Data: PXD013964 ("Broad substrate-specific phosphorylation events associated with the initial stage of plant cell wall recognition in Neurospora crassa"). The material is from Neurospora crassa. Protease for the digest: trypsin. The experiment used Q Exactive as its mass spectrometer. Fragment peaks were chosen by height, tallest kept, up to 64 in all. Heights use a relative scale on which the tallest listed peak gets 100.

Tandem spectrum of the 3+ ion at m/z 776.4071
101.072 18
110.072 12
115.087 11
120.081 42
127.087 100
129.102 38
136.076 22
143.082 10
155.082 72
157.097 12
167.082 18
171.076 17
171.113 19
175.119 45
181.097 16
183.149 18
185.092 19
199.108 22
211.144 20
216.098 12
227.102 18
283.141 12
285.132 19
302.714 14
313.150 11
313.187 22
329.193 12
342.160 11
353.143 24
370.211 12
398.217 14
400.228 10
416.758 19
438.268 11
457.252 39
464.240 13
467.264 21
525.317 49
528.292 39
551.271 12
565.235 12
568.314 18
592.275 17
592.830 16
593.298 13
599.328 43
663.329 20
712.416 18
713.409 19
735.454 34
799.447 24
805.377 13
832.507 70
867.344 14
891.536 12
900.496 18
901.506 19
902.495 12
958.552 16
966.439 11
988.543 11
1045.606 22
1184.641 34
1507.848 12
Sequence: GPPTGPSKPLLPEGS(ph)PPIPVGPR [confident, 99%]
Monoisotopic mass: 2326.2086 Da
Error: -3.9 ppm
Explained intensity: 39%
Backbone bonds with an ion: 7 of 22
From protein: SANT domain-containing protein (NCU10346, V5IN25)
Observed mass: 2326.199 Da
Residues the ladder does not order: G1-P2, P3-L11, P12-S15, P17-I18, P19-V20, G21-P22
Explained peaks:
| m/z | ion |
|---|---|
| 127.09 | a2 |
| 155.08 | b2 |
| 175.12 | y1 |
| 313.19 | internal PSK |
| 329.19 | y3 |
| 370.21 | internal GPSK |
| 416.76 | y8²⁺ |
| 525.32 | y5 |
| 568.31 | internal PTGPSK |
| 592.83 | y12-H3PO4²⁺ |
| 735.45 | y7 |
| 832.51 | y8 |
| 901.51 | b19-H3PO4²⁺ |
| 958.55 | y10-H3PO4 |
| 1045.61 | b11 |
| 1184.64 | y12-H3PO4 |